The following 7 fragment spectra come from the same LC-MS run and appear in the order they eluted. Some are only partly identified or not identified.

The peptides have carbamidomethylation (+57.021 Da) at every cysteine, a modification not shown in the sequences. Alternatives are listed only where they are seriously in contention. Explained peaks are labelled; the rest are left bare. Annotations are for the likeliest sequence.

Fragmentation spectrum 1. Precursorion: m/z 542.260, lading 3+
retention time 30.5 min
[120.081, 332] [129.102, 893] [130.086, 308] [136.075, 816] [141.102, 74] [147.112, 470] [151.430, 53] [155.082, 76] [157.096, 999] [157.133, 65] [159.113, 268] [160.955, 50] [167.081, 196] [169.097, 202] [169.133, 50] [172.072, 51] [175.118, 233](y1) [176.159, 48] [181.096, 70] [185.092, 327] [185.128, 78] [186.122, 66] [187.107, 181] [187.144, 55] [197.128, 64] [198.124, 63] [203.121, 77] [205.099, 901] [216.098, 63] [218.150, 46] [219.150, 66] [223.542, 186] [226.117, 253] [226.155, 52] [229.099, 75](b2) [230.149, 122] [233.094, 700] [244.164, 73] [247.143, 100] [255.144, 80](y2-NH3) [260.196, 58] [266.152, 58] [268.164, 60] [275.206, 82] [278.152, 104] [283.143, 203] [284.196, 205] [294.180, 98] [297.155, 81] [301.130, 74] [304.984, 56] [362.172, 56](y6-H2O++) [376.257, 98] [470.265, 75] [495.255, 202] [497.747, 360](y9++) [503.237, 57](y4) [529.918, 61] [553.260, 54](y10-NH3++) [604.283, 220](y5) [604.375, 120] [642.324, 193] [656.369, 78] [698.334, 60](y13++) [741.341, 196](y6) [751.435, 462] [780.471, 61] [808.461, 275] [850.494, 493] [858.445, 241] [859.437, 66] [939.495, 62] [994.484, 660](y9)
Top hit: MPSVSQPGVHTACPR as its M+1 isotope
Certainty: 0.90
Bond coverage: 6 of 14
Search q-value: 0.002

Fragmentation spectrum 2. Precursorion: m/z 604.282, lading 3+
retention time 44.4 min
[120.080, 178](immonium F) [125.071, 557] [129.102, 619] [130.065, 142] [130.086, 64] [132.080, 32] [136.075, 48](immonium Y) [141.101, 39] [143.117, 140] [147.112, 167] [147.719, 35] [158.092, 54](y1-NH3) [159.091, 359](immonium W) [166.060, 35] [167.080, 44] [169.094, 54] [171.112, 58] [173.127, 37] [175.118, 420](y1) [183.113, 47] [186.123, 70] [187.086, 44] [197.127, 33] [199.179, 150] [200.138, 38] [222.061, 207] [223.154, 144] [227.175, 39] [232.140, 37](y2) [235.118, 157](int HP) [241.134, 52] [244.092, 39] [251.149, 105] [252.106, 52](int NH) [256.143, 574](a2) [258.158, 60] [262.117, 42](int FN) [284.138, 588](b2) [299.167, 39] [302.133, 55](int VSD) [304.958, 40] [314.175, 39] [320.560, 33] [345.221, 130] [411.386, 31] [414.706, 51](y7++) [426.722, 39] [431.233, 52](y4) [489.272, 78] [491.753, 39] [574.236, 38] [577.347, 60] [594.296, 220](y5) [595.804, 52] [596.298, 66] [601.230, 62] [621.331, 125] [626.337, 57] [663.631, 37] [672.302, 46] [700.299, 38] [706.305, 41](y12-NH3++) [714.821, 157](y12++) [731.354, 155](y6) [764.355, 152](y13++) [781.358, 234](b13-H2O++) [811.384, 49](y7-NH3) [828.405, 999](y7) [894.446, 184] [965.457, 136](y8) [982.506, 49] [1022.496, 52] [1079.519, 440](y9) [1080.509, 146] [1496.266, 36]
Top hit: PWVSDFNHPHYQAGR
Certainty: 0.98
Bond coverage: 10 of 14
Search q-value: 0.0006

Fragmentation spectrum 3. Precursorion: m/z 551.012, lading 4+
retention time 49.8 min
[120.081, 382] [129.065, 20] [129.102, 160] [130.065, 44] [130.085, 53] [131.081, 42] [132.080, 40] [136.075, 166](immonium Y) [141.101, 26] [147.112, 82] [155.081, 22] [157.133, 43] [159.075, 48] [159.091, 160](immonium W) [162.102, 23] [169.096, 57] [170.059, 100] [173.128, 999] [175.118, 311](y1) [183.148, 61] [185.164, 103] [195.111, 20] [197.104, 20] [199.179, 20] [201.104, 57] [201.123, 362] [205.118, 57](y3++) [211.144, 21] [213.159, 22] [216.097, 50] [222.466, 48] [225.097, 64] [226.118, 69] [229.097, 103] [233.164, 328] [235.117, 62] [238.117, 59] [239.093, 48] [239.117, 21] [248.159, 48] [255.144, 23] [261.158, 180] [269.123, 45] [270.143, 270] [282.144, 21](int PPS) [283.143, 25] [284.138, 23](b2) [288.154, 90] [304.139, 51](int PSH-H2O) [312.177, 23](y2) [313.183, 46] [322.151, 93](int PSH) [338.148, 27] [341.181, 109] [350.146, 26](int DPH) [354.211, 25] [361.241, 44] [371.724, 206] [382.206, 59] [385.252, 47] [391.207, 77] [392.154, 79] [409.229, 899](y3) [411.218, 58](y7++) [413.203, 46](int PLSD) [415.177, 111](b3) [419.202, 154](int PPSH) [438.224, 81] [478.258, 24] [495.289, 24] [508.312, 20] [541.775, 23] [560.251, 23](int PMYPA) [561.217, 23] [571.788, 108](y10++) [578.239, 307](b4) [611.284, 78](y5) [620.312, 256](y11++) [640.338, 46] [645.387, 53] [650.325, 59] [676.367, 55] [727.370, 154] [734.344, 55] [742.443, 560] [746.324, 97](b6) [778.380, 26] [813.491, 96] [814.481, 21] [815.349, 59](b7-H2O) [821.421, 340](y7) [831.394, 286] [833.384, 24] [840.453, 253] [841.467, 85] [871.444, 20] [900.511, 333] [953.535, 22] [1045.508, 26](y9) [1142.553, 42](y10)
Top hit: WPMYPASQPPSHPLSDPHR as its M+1 isotope
Certainty: 0.99
Bond coverage: 12 of 18
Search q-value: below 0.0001

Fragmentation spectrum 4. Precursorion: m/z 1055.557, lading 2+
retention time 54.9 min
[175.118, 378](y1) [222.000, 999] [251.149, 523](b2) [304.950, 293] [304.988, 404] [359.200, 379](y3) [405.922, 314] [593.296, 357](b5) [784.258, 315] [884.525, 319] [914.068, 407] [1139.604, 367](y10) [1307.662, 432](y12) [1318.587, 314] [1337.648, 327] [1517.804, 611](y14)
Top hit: HIN[+0.9840]NLPLPAPHAQYAIPSR
Certainty: 0.65
Other possibilities: HINN[+0.9840]LPLPAPHAQYAIPSR (confidence 0.15)

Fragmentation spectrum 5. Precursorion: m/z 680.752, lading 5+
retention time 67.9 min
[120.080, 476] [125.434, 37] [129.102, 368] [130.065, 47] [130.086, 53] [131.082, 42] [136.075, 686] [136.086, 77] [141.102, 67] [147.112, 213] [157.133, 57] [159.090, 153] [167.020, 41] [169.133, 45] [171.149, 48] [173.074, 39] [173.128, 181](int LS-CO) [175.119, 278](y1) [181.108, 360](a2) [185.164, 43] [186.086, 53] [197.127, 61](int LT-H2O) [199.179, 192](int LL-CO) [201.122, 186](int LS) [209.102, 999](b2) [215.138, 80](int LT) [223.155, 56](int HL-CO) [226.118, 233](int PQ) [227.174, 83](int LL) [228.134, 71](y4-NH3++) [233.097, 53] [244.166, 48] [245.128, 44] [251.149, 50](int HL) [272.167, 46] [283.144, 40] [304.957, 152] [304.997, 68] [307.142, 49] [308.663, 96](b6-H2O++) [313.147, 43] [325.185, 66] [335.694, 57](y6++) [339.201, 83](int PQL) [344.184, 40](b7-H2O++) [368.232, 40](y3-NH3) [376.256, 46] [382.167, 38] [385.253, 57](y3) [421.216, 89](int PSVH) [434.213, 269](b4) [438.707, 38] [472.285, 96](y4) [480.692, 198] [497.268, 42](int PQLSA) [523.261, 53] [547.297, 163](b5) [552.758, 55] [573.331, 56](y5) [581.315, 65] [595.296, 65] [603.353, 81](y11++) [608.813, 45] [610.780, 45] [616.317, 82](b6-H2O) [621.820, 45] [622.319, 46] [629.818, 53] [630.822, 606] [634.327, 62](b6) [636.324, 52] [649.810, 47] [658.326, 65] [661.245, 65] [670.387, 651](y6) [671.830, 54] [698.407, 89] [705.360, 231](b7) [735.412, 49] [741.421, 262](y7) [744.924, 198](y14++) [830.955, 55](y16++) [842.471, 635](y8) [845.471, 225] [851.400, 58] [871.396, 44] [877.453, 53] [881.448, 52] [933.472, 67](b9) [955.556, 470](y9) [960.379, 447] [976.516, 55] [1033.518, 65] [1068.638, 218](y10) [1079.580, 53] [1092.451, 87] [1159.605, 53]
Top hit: HAPQLSALDLSHCAHVGDPSVHLLTAPTSPLR as its M+2 isotope
Certainty: 0.99
Bond coverage: 18 of 31
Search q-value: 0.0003

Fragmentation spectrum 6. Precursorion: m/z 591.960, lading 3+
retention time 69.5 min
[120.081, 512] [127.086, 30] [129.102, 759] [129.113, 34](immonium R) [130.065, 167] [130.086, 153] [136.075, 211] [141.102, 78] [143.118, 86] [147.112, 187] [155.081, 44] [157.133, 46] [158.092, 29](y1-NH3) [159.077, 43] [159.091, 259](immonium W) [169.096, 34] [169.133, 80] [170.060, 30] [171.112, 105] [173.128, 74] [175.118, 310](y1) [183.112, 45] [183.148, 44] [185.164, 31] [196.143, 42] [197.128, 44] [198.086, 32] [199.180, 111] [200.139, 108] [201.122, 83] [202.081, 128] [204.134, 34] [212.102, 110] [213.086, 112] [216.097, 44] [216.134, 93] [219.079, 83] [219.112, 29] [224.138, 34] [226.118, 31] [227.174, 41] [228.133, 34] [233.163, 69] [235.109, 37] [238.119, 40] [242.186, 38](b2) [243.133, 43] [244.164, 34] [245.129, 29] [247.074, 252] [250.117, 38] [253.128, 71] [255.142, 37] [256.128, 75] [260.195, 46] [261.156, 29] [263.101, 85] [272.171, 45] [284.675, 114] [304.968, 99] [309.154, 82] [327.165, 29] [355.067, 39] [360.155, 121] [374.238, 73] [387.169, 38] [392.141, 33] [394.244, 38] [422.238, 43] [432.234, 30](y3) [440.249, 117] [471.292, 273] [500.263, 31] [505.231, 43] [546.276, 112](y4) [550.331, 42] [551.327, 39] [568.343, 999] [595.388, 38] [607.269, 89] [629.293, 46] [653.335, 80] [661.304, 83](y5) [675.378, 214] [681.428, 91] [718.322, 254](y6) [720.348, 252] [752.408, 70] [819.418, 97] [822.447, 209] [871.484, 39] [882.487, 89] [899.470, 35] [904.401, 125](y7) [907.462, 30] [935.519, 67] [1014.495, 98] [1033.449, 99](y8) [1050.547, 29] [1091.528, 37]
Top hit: LKPGTMIEWGN[+0.9840]NWAR
Certainty: 0.85
Bond coverage: 8 of 14
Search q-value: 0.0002

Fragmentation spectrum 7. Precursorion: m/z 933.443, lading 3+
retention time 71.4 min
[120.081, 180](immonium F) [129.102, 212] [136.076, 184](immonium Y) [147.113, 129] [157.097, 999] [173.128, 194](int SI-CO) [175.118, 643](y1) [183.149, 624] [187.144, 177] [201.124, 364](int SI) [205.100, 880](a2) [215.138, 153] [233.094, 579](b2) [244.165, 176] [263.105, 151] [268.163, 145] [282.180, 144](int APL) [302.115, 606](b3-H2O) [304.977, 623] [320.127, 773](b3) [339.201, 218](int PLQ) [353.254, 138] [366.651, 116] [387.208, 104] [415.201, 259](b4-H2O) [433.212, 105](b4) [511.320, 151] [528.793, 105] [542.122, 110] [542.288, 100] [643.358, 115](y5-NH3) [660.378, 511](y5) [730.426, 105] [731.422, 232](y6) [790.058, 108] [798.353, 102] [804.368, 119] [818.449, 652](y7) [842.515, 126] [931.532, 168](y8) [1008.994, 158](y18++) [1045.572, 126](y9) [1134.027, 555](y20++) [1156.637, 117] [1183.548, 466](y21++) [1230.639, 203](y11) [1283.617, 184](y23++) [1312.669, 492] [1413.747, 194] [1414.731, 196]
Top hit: TMSIVSYNHLGNNDGQNLSAPLQFR with a sodium ion in place of a proton (+21.982 Da); the site is not settled
Certainty: 0.90

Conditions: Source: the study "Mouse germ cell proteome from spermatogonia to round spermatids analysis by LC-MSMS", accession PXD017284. The sample was sourced from Mus musculus. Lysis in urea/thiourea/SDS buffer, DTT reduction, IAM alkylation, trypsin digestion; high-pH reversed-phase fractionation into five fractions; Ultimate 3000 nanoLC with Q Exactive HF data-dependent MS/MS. Conditions of this sample: material: male germ cells; fraction: fraction 4. Protease used: trypsin. Spectra from Q Exactive HF, fragmentation method HCD.